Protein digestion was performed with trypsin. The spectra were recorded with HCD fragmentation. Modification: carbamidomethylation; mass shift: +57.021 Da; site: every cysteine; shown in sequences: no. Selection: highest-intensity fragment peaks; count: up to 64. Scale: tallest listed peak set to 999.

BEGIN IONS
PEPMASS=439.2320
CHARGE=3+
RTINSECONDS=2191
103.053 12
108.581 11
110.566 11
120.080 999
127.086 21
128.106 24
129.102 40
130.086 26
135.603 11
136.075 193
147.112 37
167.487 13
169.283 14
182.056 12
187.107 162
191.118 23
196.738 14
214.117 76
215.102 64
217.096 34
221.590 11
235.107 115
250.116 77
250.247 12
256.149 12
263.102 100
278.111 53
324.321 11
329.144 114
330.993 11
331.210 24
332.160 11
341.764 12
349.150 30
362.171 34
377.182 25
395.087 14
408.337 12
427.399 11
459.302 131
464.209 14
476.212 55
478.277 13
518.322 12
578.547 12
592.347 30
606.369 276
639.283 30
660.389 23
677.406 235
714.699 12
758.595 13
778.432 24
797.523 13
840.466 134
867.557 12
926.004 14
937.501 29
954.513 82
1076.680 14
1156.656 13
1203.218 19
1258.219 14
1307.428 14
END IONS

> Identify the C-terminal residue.
Lysine, symbol K.

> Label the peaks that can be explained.
120.08 [imm. F], 129.10 [y1-H2O], 130.09 [y1-NH3], 136.08 [imm. Y], 147.11 [y1], 187.11 [internal DV-CO], 214.12 [internal VN], 215.10 [internal DV], 235.11 [a2], 250.12 [internal NY-CO], 263.10 [b2], 278.11 [internal NY], 329.14 [internal DVN], 349.15 [internal NYA], 362.17 [b3], 377.18 [internal VNY], 459.30 [y4], 476.21 [b4], 606.37 [y5], 677.41 [y6], 840.47 [y7], 954.51 [y8]

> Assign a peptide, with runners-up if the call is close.
1. FDVNYAFGRVK: very high

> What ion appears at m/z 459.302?
m/z 459.302 = y4; the last 4 residues (GRVK), charge 1+.